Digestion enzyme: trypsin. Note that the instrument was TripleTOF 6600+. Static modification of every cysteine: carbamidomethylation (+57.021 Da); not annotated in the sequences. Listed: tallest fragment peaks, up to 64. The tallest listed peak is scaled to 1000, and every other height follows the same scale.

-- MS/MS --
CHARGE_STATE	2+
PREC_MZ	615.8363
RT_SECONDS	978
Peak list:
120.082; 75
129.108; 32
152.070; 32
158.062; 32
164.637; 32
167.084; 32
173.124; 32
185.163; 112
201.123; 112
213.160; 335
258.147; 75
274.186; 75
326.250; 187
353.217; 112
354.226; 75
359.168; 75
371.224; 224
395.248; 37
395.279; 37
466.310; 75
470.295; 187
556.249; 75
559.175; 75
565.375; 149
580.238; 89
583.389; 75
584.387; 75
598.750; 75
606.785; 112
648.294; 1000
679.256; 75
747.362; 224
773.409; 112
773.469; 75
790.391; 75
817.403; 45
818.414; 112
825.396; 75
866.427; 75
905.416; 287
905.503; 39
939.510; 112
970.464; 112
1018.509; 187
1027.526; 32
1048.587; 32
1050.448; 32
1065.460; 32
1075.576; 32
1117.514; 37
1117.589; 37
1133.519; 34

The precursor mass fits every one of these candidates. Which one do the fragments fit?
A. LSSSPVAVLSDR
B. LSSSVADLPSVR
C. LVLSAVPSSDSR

C. Number of matched b and y ions: 2 for A, 4 for B and 9 for C.

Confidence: 99%
Fragment matches:
a2 185.163
int(LS) 201.123
b2 213.160
int(SAV) 258.147
b3 326.250
y3-H2O 359.168
b5-H2O 466.310
b6-H2O 565.375
b6 583.389
y6 648.294
y7 747.362
y8 818.414
y9 905.416
y10 1018.509
y11 1117.589